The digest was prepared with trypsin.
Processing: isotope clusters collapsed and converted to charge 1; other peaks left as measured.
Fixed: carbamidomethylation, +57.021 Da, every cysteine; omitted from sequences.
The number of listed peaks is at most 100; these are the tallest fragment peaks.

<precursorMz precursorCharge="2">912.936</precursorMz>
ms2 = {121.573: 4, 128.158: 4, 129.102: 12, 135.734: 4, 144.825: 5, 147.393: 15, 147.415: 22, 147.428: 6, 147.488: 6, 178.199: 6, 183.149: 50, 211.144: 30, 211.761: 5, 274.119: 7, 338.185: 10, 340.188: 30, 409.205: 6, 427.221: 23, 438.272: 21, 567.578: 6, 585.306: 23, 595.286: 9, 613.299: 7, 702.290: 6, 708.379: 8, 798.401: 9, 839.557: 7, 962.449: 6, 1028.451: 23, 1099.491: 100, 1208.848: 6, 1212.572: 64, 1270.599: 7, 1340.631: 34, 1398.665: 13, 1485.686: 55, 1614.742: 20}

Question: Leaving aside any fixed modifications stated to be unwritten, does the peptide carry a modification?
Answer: No reportable modification.

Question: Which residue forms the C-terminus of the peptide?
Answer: That is lysine (K).

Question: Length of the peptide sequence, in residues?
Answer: 16 amino acid residues.

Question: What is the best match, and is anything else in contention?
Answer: PLESWIADDTSGDYKK
Probability: 99%
Next best: none found

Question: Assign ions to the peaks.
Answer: 438.272 (y3), 798.401 (y7), 1028.451 (y9), 1099.491 (y10), 1212.572 (y11), 1398.665 (y12), 1485.686 (y13), 1614.742 (y14), 211.144 (b2), 340.188 (b3), 427.221 (b4), 613.299 (b5), 129.102 (y1-18), 409.205 (b4-18), 595.286 (b5-18), 708.379 (b6-18), 183.149 (a2), 585.306 (a5), 274.119 (int SW)

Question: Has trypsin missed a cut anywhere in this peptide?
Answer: After K15; 1 in total.

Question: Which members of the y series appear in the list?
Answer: y3, y7, y9, y10, y11, y12, y13 and y14.

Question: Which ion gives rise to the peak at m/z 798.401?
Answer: m/z 798.401 is labelled y7, which refers to the last 7 residues (TSGDYKK), charge 1+.